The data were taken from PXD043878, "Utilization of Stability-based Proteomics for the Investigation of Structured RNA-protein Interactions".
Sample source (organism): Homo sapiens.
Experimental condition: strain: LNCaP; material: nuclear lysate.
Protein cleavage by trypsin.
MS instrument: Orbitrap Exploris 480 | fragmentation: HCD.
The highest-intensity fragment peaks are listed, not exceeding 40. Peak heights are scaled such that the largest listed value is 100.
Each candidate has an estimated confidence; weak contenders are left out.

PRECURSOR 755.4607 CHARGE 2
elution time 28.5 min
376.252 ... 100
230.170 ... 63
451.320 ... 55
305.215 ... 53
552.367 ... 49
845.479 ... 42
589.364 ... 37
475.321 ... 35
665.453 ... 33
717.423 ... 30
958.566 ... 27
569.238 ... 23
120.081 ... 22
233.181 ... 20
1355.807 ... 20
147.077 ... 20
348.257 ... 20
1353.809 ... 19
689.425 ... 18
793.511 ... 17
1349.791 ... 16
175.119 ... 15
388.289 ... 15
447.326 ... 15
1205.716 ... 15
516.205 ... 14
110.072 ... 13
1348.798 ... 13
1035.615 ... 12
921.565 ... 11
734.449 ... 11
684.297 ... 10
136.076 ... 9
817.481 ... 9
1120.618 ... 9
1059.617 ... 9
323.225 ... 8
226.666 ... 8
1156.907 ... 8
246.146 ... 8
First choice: (tmtpro)-AVNQQLTK(tmtpro) [99%]
Theoretical neutral mass: 1508.9172 Da | Explained intensity: 61% | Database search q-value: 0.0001 | Protein: Kinectin (KTN1, Q86UP2) | Residues: 1341-1348 | Species: Homo sapiens | Residues the ladder does not order: none
Fragment assignments: 305.215 [whole tag], 348.257 [a1], 376.252 [b1], 447.326 [a2], 451.320 [y1], 475.321 [b2], 552.367 [y2], 589.364 [b3], 665.453 [y3], 689.425 [a4], 717.423 [b4], 793.511 [y4], 817.481 [a5], 845.479 [b5], 921.565 [y5], 958.566 [b6], 1035.615 [y6], 1059.617 [b7]